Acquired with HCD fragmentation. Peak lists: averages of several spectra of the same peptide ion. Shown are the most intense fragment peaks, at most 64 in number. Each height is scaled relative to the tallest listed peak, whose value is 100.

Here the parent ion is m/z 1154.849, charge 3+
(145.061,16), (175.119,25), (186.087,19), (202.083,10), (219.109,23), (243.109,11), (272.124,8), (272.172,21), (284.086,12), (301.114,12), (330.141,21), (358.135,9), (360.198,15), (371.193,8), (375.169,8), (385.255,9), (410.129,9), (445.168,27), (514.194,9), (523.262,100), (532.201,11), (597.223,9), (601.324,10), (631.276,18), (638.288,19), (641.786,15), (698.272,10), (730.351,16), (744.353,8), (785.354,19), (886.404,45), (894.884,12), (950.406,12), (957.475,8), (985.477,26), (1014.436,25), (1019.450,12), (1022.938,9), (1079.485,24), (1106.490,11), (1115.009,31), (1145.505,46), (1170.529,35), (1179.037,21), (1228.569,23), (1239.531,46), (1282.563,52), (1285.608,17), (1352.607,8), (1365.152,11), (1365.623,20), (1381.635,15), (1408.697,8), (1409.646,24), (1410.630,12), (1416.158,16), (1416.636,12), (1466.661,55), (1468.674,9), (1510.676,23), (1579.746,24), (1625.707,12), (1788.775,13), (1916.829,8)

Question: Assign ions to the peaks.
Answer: 175.119 [y1 +R], 360.198 [y3 +GQ], 523.262 [y4 +Y], 638.288 [y5 +D], 785.354 [y6 +F], 886.404 [y7 +T], 985.477 [y8 +V], 1145.505 [y9 +C[Carbamidomethyl]], 1282.563 [y10 +H], 641.786 [y10^2], 1381.635 [y11 +V], 1510.676 [y12 +E], 1625.707 [y13 +D], 1788.775 [y14 +Y], 894.884 [y14^2], 1916.829 [y15 +Q], 1022.938 [y16^2 +Q], 1079.485 [y17^2 +L], 1115.009 [y18^2 +A], 1179.037 [y19^2 +Q], 1228.569 [y20^2 +V], 145.061 [b2 +SG], 202.083 [b3 +G], 330.141 [b4 +Q], 445.168 [b5 +D], 532.201 [b6 +S], 1106.490 [b11], 1239.531 [b22^2], 950.406 [y15-17^2], 1014.436 [y16-17^2], 1170.529 [y19-17^2], 514.194 [b6-18], 186.087 [GQ internal], 243.109 [GGQ internal], 301.114 [GQD internal], 358.135 [GGQD internal], 375.169 [TC[Carbamidomethyl]L internal]

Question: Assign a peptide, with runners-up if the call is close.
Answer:
  SGGQDSTTC[Carbamidomethyl]LVQALQQYDEVHC[Carbamidomethyl]VTFDYGQR (confident, 99%)

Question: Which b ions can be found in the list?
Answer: b2, b3, b4, b5, b6, b11 and b22.

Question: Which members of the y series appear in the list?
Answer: y1, y3, y4, y5, y6, y7, y8, y9, y10, y11, y12, y13, y14, y15, y16, y17, y18, y19 and y20.

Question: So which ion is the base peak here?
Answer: m/z 523.262 = y4; the last 4 residues (YGQR), charge 1+.